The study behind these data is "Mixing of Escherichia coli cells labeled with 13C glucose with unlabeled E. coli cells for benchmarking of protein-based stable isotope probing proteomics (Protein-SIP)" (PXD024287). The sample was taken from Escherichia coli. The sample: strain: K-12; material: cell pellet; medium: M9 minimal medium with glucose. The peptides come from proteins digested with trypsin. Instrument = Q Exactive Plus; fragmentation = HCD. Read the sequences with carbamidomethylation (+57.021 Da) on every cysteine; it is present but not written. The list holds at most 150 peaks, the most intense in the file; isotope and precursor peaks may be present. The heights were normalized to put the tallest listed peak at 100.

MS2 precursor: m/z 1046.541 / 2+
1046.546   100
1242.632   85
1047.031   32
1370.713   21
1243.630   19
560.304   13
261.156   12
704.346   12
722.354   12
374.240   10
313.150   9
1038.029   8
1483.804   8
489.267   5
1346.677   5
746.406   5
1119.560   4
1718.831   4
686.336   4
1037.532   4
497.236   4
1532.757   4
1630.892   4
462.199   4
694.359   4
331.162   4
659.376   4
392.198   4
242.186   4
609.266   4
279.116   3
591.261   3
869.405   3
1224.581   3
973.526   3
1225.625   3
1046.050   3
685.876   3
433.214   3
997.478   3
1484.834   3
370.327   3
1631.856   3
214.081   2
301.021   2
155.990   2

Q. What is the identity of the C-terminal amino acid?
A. K (lysine).

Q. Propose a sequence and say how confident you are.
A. GSSVMFLKPGDQVSVADLNK
Certainty: 0.99

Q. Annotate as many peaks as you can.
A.
- y2, 261.156
- y3, 374.240
- y4, 489.267
- y5, 560.304
- y6, 659.376
- y7, 746.406
- y9, 973.526
- y12, 1242.632
- y13, 1370.713
- y13 2+, 685.876
- y14, 1483.804
- y15, 1630.892
- b4, 331.162
- b5, 462.199
- b6, 609.266
- b7, 722.354
- b11, 1119.560
- b13, 1346.677
- b15, 1532.757
- b17, 1718.831
- y12-NH3, 1225.625
- b3-H2O, 214.081
- b4-H2O, 313.150
- b6-H2O, 591.261
- b7-H2O, 704.346
- a7, 694.359
- precursor-H2O 2+, 1037.532
- precursor-NH3 2+, 1038.029
- precursor 2+, 1046.546
- internal LK, 242.186
- internal MF, 279.116
- internal MFL, 392.198
- internal PGDQV, 497.236
- y12 13C, 1243.630